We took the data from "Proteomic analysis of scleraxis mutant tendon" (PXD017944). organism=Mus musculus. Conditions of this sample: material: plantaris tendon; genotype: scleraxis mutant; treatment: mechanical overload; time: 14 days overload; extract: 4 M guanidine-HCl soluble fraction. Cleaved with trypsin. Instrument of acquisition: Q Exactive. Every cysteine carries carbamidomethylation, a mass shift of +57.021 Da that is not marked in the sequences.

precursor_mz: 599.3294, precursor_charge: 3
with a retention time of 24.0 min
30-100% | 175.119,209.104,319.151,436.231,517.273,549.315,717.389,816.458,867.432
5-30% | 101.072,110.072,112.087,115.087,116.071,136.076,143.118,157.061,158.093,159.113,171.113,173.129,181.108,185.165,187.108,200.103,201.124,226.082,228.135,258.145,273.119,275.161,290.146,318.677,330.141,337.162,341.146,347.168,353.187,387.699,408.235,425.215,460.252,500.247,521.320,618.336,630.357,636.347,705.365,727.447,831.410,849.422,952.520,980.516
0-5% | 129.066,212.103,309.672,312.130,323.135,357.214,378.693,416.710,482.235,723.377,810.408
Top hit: HAQVISSSGIVSLGIGDR
Chance of being right: 0.99
Molecular formula: C76H130N24O26 | Precursor mass error: +4.2 ppm | Explained intensity: 91% | Backbone bonds with an ion: 16 of 17 | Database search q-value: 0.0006 | Neutral mass: 1794.966 Da | Residues the ladder does not order: H1-A2
Ions assigned: y1 +R at 175.119, y2 +D at 290.146, y3 +G at 347.168, y4 +I at 460.252, y5 +G at 517.273, y6 +L at 630.357, y7 +S at 717.389, y8 +V at 816.458, b2 +HA at 209.104, b3 +Q at 337.162, b4 +V at 436.231, b5 +I at 549.315, b5²⁺ at 275.161, b6 +S at 636.347, b6²⁺ at 318.677, b7 +S at 723.377, b8 +S at 810.408, b9 +G at 867.432, b10 +I at 980.516, y1-NH3 at 158.093, y2-NH3 at 273.119, y3-NH3 at 330.141, y5-NH3 at 500.247, b3-H2O at 319.151, b6-H2O at 618.336, b6-H2O²⁺ at 309.672, b7-H2O at 705.365, b7-H2O²⁺ at 353.187, b9-H2O at 849.422, b9-H2O²⁺ at 425.215, a2 at 181.108, a4 at 408.235, a5 at 521.320, a10 at 952.520, int. GI-CO at 143.118, int. VS-CO at 159.113, int. GI at 171.113, int. IS-CO at 173.129, int. VS at 187.108, int. AQ at 200.103, int. IS at 201.124, int. QV at 228.135, int. SGI at 258.145, int. SGIV at 357.214, Q immonium at 101.072, H immonium at 110.072, R-NH3 immonium at 112.087